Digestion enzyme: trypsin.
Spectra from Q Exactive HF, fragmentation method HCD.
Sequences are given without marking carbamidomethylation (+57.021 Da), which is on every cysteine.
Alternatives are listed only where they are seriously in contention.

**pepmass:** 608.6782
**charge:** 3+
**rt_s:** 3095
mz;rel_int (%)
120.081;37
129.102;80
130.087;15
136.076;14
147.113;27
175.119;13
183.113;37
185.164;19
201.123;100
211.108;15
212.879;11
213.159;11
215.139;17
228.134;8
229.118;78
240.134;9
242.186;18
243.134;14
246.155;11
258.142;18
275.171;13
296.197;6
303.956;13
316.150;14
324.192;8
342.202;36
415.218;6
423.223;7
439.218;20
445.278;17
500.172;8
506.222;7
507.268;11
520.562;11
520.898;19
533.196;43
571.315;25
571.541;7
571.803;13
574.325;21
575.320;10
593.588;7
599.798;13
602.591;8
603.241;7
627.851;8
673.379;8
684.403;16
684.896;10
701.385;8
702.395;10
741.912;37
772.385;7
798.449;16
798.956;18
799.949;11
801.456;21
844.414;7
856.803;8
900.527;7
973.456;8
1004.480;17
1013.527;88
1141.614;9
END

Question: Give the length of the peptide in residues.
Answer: The peptide is 16 residues long.

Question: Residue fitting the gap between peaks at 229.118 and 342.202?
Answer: The step is 113.084; leucine or isoleucine (L/I) has residue mass 113.084 and matches it.

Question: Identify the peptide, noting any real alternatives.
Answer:
1. EVIDLLKPDQVEGIQK (prob. 0.99)

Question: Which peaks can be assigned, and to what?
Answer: 147.11: y1, 275.17: y2, 445.28: y4, 574.33: y5, 673.38: y6, 801.46: y7, 1013.53: y9, 507.27: y9++, 1141.61: y10, 571.32: y10++, 627.85: y11++, 684.40: y12++, 741.91: y13++, 798.45: y14++, 229.12: b2, 342.20: b3, 129.10: y1-H2O, 130.09: y1-NH3, 258.14: y2-NH3, 211.11: b2-H2O, 324.19: b3-H2O, 439.22: b4-H2O, 201.12: a2, 185.16: int VI-CO, 213.16: int VI, 228.13: int QV, 242.19: int LK, 798.96: y14++ 13C

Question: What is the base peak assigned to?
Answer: The peak at m/z 201.123 is the ion a2, which here means the first 2 residues (EV), charge 1+, minus CO.